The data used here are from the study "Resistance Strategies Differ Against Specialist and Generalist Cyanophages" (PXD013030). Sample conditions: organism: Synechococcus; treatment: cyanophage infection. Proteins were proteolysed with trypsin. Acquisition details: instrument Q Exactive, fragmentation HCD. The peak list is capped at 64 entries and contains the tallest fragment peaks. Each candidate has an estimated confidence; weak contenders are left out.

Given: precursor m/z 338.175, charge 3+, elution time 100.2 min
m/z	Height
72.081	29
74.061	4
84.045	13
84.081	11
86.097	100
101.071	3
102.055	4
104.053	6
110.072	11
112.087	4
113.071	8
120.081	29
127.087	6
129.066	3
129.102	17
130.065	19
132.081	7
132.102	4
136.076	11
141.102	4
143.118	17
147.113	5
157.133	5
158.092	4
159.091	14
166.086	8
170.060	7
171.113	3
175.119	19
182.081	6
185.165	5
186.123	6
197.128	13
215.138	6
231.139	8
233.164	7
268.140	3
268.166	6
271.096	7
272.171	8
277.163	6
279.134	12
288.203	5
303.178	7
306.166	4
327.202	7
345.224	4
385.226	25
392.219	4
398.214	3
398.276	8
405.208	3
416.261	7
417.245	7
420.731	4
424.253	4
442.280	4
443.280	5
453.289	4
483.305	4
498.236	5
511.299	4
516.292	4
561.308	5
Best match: WWSHLQR, strong, 95%
PTMs: none; Neutral mass: 1011.503 Da; Residues the ladder does not order: W1-S3
Interpreted peaks:
- imm(L/I), 86.097
- y1, 175.119
- imm(W), 159.091
- imm(Q-NH3), 84.045
- imm(H), 110.072
- y3, 416.261
- y2, 303.178
- y4++, 277.163
- imm(R-NH3), 112.087
- y1-NH3, 158.092
- y6-NH3++, 405.208
- imm(Q), 101.071